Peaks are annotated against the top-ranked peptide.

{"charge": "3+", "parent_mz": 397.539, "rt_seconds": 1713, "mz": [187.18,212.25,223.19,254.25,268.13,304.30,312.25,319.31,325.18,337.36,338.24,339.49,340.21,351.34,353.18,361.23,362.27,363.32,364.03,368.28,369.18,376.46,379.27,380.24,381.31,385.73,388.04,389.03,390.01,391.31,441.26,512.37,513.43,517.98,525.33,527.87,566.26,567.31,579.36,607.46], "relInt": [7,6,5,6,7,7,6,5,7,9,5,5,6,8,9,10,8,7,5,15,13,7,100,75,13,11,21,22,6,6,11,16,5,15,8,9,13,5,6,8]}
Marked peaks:
312.25 y2
441.26 y3
512.37 y4
566.26 b5
340.21 b6^2
337.36 a3
513.43 y4+i
567.31 b5+i
Candidate sequences:
- HNLSNLAEHR: 90%
Mods: none | Elemental formula: C49H79N19O16 | Calculated mass: 1189.5952 Da | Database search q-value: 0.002 | Order not fixed by the main ion series: H1-N5, H9-R10

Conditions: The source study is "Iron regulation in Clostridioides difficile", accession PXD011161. This sample is of Clostridioides difficile 050-P50-2011 origin. Recorded for this sample: material: cells (cytoplasmic proteome); genotype: wild type; treatment: low iron; dose: 0.2 µM iron; time: exponential growth phase; medium: Clostridium difficile minimal medium (CDMM). Digestion of the proteins employed trypsin. MS/MS on LTQ Orbitrap Elite, fragmentation by CID. The fragment scans are low resolution (about ±0.5 m/z).